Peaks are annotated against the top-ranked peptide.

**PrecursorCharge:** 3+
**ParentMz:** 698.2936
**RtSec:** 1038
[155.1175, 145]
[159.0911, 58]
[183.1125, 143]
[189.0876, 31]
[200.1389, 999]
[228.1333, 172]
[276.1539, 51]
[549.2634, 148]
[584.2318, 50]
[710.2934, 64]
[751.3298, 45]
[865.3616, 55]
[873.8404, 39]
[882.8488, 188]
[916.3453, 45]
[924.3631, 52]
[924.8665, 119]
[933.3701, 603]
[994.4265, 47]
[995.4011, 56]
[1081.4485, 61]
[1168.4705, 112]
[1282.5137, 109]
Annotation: y2 at 276.1539; y4 at 549.2634; y6 at 751.3298; y7 at 865.3616; y9 at 1081.4485; y10 at 1168.4705; y11 at 1282.5137; y12^2 at 710.2934; y15^2 at 882.8488; y16^2 at 933.3701; b2 at 228.1333; y15-18^2 at 873.8404; y16-18^2 at 924.3631; y16-17^2 at 924.8665; b9-17 at 995.4011; a2 at 200.1389; int TS at 189.0876; immonium W at 159.0911
Candidate sequences:
1) NITSEEHNSSENSDSWEK, probability 99%
Chemical formula: C84H125N25O38; Mass error: -1.3 ppm; Taxon: Nezara viridula; Neutral mass: 2091.859 Da

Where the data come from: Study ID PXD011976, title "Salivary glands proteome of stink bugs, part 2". The sample material stems from Nezara viridula. Sample details: material: salivary glands; sex and stage: mature female; extract: soluble protein extract, trypsin digest. Proteins were cut into peptides with trypsin. Which instrument? Q Exactive Plus.